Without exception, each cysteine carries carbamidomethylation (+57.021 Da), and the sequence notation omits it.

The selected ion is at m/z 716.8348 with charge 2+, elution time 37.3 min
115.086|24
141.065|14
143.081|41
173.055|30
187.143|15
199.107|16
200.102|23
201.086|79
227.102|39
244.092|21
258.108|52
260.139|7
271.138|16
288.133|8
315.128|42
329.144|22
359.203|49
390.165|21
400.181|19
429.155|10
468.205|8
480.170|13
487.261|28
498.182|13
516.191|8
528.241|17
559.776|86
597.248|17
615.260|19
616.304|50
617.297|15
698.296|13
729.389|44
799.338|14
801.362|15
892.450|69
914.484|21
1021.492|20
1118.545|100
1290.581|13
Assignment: AAGDPEYLEQPSR [near certain, 99%]
Mods: none
Monoisotopic mass: 1431.6630 Da
Error: -5.6 ppm
Backbone bonds with an ion: 9 of 12
Organism: Homo sapiens
Labelled peaks:
359.203: y_3
487.261: y_4
616.304: y_5
729.389: y_6
892.450: y_7
1021.492: y_8
1118.545: y_9
559.776: y_9^2
143.081: b_2
200.102: b_3
315.128: b_4
115.086: a_2
173.055: int(GD)
199.107: int(PE-28)
227.102: int(PE)
244.092: int(AGD)
258.108: int(EQ)
390.165: int(PEY)

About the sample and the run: The sample was taken from Homo sapiens. MS/MS fragmentation: HCD.